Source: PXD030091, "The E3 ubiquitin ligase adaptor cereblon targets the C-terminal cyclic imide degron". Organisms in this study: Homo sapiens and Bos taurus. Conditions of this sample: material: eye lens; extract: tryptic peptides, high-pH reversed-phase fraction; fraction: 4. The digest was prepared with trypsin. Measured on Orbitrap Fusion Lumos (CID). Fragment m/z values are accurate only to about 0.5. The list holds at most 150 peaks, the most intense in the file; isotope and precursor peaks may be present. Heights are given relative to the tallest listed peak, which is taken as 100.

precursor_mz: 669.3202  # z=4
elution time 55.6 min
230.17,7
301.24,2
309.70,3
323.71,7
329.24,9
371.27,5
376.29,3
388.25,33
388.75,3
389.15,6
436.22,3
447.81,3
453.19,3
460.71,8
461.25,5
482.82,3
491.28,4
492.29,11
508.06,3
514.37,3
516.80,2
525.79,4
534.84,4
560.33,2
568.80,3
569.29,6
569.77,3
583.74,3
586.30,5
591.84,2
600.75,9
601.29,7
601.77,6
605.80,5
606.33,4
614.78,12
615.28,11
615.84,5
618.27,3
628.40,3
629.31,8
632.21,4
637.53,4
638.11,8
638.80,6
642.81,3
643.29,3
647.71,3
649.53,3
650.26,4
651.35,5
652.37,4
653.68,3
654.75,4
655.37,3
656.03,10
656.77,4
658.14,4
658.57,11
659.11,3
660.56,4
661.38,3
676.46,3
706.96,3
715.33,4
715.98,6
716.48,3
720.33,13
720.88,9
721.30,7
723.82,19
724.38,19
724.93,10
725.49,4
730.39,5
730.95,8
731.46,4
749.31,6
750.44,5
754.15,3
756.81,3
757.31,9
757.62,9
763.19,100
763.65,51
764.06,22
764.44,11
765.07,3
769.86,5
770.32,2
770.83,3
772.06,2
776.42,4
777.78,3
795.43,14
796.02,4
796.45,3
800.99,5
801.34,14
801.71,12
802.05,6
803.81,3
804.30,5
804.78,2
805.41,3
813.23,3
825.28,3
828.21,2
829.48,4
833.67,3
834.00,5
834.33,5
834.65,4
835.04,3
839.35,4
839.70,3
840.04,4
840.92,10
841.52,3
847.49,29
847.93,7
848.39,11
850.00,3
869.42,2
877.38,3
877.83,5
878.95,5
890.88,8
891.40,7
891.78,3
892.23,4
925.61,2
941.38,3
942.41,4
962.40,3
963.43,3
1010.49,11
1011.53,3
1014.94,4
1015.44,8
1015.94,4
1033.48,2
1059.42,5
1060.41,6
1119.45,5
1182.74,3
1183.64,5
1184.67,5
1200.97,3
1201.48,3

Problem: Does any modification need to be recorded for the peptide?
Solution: Yes. Modification(s): a TMT 6/10/11-plex tag on the N-terminus and carbamidomethylation on C8.

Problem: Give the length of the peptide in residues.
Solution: Number of residues: 20.

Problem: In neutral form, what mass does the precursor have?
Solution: 2673.252 Da. Working: subtract the proton mass 1.00728 from the m/z, then multiply by 4.

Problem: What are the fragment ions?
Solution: 388.25 y3 +NVR, 650.26 y5 +FD, 460.71 y7(2+) +RN, 723.82 y12(2+), 847.49 y14(2+) +SC[+57.0215], 614.78 b8(2+), 763.19 b17(3+), 801.34 b18(3+) +N, 720.33 b10(2+) or y18(3+)

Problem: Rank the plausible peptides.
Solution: [+229.1629]-RMEFTSSC[+57.0215]PNVSERNFDNVR - 99%

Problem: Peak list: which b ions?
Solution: b8, b17 and b18.

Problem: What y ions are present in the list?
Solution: y3, y5, y7, y12 and y14.

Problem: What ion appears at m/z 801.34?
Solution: The peak at m/z 801.34 belongs to b18(3+), i.e. the first 18 residues (RMEFTSSCPNVSERNFDN), charge 3+.

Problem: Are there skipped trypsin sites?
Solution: The enzyme failed to cut after R1 and R14, giving a count of 2.